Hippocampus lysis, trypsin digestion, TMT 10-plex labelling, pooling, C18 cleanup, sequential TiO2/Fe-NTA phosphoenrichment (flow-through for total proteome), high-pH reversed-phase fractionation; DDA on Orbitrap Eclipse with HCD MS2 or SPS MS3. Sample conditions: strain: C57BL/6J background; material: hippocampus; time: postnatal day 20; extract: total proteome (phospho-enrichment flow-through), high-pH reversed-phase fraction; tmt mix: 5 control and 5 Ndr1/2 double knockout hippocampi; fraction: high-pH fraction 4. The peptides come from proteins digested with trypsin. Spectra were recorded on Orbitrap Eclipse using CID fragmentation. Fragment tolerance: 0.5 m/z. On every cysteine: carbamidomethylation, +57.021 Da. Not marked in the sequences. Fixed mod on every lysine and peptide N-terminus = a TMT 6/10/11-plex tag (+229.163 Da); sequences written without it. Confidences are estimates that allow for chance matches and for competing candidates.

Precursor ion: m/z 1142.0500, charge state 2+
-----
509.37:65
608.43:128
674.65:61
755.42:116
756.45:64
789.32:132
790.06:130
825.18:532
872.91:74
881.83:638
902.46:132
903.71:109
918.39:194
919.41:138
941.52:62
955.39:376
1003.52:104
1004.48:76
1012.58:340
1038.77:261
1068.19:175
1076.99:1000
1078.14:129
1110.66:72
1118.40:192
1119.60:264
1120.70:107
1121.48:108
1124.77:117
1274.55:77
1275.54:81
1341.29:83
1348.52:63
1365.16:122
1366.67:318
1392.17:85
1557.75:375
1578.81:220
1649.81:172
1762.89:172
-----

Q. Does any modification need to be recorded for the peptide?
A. No reportable modification.

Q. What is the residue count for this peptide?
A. The peptide is 18 residues long.

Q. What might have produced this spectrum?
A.
1) AAHVFFTDSCPDALFNEL [99%]

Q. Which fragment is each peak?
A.
* 1076.99 = b_17++
* 881.83 = b_14++
* 825.18 = b_13++
* 955.39 = b_15++
* 918.39 = y_8+
* 1118.40 = b_8+
* 919.41 = y_8+ 13C
* 789.32 = b_12++
* 902.46 = b_6+
* 608.43 = b_4+
* 755.42 = b_5+
* 1003.52 = b_7+
* 1004.48 = b_7+ 13C
* 509.37 = b_3+
* 756.45 = b_5+ 13C
* 1348.52 = b_10-NH3+